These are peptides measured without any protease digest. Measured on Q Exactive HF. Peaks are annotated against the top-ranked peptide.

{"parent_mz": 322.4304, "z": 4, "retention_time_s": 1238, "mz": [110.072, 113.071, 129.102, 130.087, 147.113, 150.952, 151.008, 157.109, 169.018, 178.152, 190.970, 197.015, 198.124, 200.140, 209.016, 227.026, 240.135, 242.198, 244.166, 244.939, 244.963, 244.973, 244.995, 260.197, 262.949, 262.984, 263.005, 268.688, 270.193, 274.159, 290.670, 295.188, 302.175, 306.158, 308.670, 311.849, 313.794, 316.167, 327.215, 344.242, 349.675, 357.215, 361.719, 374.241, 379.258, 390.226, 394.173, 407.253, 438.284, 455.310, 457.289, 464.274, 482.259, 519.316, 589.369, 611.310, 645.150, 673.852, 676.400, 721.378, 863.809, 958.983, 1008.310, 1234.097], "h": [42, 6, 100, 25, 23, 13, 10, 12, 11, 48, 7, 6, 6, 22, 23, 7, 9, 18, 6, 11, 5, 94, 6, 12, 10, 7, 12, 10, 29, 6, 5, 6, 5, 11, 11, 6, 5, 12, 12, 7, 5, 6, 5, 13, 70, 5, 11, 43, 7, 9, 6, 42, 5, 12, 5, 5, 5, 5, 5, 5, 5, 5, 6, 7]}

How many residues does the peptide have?
11 residues long.

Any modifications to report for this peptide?
Yes, report oxidation on M5.

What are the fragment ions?
110.072 -> imm. H, 129.102 -> y1-H2O, 130.087 -> y1-NH3, 147.113 -> y1, 242.198 -> a2, 260.197 -> y2, 270.193 -> b2, 295.188 -> y5^2, 306.158 -> b5^2, 349.675 -> b6^2, 357.215 -> y3-NH3, 374.241 -> y3, 379.258 -> a3, 390.226 -> b3-NH3, 407.253 -> b3, 464.274 -> b4, 589.369 -> y5, 611.310 -> b5, 676.400 -> y6, 721.378 -> b7-CH4SO

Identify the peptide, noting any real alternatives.
RLHGM(ox)SSKNIK
Match confidence: 99%
Close rivals: none in contention